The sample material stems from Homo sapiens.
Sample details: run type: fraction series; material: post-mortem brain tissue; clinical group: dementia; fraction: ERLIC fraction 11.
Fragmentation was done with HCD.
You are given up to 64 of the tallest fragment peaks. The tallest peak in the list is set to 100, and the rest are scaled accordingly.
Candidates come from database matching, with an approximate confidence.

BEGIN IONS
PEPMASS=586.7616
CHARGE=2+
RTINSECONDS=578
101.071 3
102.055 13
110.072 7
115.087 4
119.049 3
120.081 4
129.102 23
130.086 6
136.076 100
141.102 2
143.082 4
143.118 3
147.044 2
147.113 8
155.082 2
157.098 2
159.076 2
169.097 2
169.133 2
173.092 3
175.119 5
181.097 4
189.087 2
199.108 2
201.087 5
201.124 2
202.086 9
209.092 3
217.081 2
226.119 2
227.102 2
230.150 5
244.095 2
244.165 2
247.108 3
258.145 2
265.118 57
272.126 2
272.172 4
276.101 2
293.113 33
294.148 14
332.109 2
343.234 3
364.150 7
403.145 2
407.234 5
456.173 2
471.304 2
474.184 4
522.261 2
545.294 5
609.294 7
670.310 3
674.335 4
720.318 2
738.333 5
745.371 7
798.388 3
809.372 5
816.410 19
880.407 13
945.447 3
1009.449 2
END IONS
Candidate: YEAAESDIM(+15.99)K [confident, 99%]
Mods: oxidation on M9; Monoisotopic mass: 1171.5067 Da; Mass error: +1.7 ppm; Bonds covered: 9 of 9; Neutral mass: 1171.509 Da
Assignments:
147.113	y1 +K
294.148	y2 +M(+15.99)
407.234	y3 +I
522.261	y4 +D
609.294	y5 +S
738.333	y6 +E
809.372	y7 +A
880.407	y8 +A
1009.449	y9 +E
293.113	b2 +YE
364.150	b3 +A
129.102	y1-H2O
130.086	y1-NH3
230.150	y2-CH4SO
343.234	y3-CH4SO
545.294	y5-CH4SO
674.335	y6-CH4SO
720.318	y6-H2O
745.371	y7-CH4SO
816.410	y8-CH4SO
945.447	y9-CH4SO
265.118	a2
115.087	int(AA-CO)
143.082	int(AA)
173.092	int(EA-CO)
189.087	int(ES-CO)
201.087	int(EA)
217.081	int(ES)
272.126	int(EAA)
332.109	int(ESD)
403.145	int(AESD)
102.055	immonium E
136.076	immonium Y